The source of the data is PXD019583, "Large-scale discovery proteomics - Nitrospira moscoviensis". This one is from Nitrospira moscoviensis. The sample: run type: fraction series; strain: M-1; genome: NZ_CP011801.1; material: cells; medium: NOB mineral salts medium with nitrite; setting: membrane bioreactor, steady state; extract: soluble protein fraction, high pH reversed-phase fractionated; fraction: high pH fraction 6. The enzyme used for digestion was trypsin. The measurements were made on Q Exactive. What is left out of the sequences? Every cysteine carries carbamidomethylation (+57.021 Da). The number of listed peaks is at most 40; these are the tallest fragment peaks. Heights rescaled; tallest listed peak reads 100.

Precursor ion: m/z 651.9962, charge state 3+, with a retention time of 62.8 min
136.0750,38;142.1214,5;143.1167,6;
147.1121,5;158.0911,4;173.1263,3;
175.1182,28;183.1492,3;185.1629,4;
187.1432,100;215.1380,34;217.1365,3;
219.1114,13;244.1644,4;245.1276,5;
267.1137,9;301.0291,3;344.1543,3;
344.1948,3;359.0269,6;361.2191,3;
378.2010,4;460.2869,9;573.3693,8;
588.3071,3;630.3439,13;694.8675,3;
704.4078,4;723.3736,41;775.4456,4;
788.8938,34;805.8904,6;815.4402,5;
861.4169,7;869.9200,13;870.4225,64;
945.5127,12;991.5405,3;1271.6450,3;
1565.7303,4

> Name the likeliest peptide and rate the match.
  TLYMGEASRPFLVQADR [firm, 99%]

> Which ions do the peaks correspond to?
187.14 a2 | 870.42 y15^2+ | 723.37 y13^2+ | 136.08 imm(Y) | 788.89 y14^2+ | 215.14 b2 | 175.12 y1 | 630.34 y11^2+ | 945.51 y8 | 861.42 y15-18^2+ | 245.13 internal-PF | 378.20 b3 | 158.09 y1-17 | 588.31 y5 | 694.87 y12^2+ | 344.15 y3-17

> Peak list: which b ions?
b2 and b3.